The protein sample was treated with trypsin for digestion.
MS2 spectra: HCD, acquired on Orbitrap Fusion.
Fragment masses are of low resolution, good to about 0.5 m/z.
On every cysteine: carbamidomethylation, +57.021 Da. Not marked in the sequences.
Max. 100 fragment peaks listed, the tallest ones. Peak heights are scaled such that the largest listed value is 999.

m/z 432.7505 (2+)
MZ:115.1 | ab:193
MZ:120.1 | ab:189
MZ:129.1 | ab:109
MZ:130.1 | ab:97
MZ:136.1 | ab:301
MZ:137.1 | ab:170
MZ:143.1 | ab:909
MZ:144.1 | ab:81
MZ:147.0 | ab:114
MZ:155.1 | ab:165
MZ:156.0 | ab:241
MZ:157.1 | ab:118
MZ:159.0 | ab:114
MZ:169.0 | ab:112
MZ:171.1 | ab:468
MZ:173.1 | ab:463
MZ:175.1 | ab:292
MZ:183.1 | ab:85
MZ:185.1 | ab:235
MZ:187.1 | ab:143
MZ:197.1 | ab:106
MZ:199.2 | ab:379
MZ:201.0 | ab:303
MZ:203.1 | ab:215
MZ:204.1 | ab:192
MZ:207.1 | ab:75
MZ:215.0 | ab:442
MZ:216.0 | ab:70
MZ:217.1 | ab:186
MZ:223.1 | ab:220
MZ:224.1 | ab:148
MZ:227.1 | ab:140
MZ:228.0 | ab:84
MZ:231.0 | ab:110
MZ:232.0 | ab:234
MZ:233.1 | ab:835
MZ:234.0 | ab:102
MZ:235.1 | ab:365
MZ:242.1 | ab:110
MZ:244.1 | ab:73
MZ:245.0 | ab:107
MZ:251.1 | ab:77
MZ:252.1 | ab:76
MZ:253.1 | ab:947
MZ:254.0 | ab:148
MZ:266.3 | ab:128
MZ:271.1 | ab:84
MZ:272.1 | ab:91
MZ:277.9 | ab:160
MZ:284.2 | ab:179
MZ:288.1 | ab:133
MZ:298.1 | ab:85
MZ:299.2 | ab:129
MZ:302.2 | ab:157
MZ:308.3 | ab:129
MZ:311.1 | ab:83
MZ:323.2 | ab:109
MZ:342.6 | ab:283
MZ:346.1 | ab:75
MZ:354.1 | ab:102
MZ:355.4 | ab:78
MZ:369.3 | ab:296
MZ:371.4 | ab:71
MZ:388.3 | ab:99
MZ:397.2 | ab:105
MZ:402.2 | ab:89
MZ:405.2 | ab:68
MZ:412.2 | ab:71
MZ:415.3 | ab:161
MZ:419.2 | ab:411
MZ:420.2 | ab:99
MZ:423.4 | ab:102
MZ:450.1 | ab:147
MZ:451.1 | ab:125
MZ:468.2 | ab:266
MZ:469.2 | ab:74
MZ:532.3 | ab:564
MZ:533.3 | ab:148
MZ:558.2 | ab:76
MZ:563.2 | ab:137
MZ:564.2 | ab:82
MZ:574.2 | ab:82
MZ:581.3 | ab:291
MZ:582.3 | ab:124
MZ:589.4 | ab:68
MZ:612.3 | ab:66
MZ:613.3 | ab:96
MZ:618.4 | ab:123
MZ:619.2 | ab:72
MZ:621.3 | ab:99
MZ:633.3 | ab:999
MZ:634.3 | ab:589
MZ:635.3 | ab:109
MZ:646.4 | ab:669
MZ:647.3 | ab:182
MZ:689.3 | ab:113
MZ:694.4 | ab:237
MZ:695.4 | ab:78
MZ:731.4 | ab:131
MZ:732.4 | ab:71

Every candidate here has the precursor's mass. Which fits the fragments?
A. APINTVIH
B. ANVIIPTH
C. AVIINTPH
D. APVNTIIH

The answer is AVIINTPH, option C. Matched ions (b and y): 5 for A, 4 for B, 11 for C and 5 for D.

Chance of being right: 99%
Assignments:
156.0,y1
253.1,y2
354.1,y3
468.2,y4
581.3,y5
694.4,y6
171.1,b2
284.2,b3
612.3,b6
450.1,y4-H2O
563.2,y5-H2O
143.1,a2
235.1,y2-H2O or y4 2+
397.2,b4 or y7 2+
469.2,y4 iso1
582.3,y5 iso1
695.4,y6 iso1